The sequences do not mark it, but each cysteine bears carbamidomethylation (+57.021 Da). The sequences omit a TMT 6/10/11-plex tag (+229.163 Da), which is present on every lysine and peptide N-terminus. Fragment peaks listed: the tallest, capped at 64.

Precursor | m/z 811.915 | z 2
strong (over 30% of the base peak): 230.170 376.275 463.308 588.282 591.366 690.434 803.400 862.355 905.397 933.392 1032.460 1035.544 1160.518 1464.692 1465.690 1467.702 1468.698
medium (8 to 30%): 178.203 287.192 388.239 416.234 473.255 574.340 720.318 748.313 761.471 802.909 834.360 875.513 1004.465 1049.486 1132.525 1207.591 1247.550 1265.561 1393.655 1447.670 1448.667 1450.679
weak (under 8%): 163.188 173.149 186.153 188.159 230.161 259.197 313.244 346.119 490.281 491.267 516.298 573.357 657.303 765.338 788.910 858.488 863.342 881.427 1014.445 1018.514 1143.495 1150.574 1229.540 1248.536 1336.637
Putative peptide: GEGDCNAVQSK (0.99)
Modified residues: only the fixed ones | Matched intensity: 68% | Bonds covered: 10 of 10 | From protein: S-adenosyl-L-methionine-dependent tRNA 4-demethylwyosine synthase TYW1 (Tyw1, Q8BJM7) | Residues: 203-213 | Species: Mus musculus | Order not fixed by the main ion series: none
Fragment matches: 230.170 intact tag | 259.197 a(1) | 287.192 b(1) | 346.119 internal CNA | 376.275 y(1) | 388.239 a(2) | 416.234 b(2) | 463.308 y(2) | 473.255 b(3) | 573.357 y(3)-H2O | 574.340 y(3)-NH3 | 588.282 b(4) | 591.366 y(3) | 690.434 y(4) | 720.318 a(5) | 748.313 b(5) | 761.471 y(5) | 802.909 p-H2O++ | 803.400 p-NH3++ | 834.360 a(6) | 858.488 y(6)-NH3 | 862.355 b(6) | 875.513 y(6) | 905.397 a(7) | 933.392 b(7) | 1004.465 a(8) | 1014.445 b(8)-H2O | 1018.514 y(7)-NH3 | 1032.460 b(8) | 1035.544 y(7) | 1132.525 a(9) | 1143.495 b(9)-NH3 | 1150.574 y(8) | 1160.518 b(9) | 1207.591 y(9) | 1229.540 b(10)-H2O | 1247.550 b(10) | 1336.637 y(10)

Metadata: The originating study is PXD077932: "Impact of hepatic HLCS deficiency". The biological source of the sample is Mus musculus. Conditions of this sample: run type: fraction series; material: liver; genotype: Hlcs floxed; time: 24 h fasted; tmt mix: eGFP-injected control and iCre-injected Hlcs liver knockout; fraction: 24. Proteolysis: trypsin. Setup: Orbitrap Fusion Lumos, HCD.